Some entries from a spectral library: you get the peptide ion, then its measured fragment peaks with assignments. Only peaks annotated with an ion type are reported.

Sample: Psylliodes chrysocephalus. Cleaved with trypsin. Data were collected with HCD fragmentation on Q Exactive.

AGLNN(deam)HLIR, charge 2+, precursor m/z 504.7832
86.097:100.0[immonium L/I]  87.056:6.0[immonium N]  101.072:8.8[a2]  110.072:6.1[immonium H]  112.087:4.7[immonium R-NH3]  129.066:5.3[b2]
143.118:12.1[internal GL-CO]  158.092:7.1[y1-NH3]  171.113:8.3[internal GL]  175.119:54.8[y1]  228.134:7.2[internal LN]  242.150:11.7[b3]
269.676:5.7[y4++]  285.155:4.1[internal GLN]  288.203:14.7[y2]  327.191:4.9[y5++]  375.701:9.2[y6-NH3++]  384.211:21.7[y6++]
401.286:16.0[y3]  432.237:4.9[y7-NH3++]  440.753:13.3[y7++]  460.753:7.8[y8-NH3++]  469.265:16.7[y8++]  495.780:10.3[p-H2O++]
496.273:14.9[p-NH3++]  538.345:35.6[y4]  653.374:27.6[y5]  750.386:6.5[y6-NH3]  767.415:30.2[y6]
Conf.: 0.99

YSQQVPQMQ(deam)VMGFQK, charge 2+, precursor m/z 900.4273
129.102:10.8[y1-H2O]  136.076:16.6[immonium Y]  223.108:23.9[a2]  251.103:31.1[b2]  344.156:11.6[internal SQQ]  361.151:7.8[b3-H2O]
379.162:7.8[b3]  443.227:6.5[internal SQQV]  507.220:26.9[b4]  578.292:7.5[a5]  597.786:8.1[y10++]  606.286:16.5[b5]
610.299:7.1[y5]  969.463:6.5[y8]  1194.565:100.0[y10]  1293.636:9.7[y11]
Conf.: 0.85
Lower-ranked matches: YSQQVPQ(deam)MQVMGFQK (0.10)